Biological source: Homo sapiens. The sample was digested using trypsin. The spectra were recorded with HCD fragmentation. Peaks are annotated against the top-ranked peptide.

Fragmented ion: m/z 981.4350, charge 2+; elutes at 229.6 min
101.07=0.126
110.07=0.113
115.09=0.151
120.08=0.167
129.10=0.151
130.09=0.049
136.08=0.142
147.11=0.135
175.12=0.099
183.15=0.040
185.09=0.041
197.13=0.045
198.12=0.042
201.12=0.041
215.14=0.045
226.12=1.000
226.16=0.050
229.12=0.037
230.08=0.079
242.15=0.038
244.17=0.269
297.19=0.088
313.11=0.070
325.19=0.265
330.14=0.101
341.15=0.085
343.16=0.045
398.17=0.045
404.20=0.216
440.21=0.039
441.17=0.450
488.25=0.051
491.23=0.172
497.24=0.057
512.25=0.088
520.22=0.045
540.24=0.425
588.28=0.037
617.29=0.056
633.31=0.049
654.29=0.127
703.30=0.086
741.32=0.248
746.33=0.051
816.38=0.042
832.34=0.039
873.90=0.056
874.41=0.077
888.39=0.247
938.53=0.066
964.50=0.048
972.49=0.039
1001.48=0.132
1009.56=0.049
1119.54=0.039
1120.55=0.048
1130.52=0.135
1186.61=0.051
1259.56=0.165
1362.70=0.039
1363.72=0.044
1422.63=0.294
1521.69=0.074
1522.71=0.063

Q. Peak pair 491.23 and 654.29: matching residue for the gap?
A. The difference is 163.06, which corresponds to tyrosine (Y), residue mass 163.06.

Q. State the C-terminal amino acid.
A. K, lysine.

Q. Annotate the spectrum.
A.
| m/z | ion |
|---|---|
| 147.11 | y1 |
| 244.17 | y2 |
| 404.20 | y3 |
| 491.23 | y4 |
| 654.29 | y5 |
| 741.32 | y6 |
| 888.39 | y7 |
| 1001.48 | y8 |
| 1130.52 | y9 |
| 1259.56 | y10 |
| 1422.63 | y11 |
| 1521.69 | y12 |
| 873.90 | y14++ |
| 313.11 | b3 |
| 441.17 | b4 |
| 540.24 | b5 |
| 703.30 | b6 |
| 129.10 | y1-H2O |
| 130.09 | y1-NH3 |
| 226.16 | y2-H2O |
| 816.38 | y13-H2O++ |
| 512.25 | a5 |
| 198.12 | int. PQ-CO |
| 226.12 | int. PQ |
| 325.19 | int. PQV |
| 341.15 | int. DPQ |
| 488.25 | int. PQVY |
| 617.29 | int. PQVYE |
| 746.33 | int. PQVYEE |
| 101.07 | imm. Q |
| 120.08 | imm. F |
| 136.08 | imm. Y |
| 874.41 | y14++ isotope |

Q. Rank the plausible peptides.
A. {"(carb)-GDPQVYEELFSYSC(cam)PK": 0.99}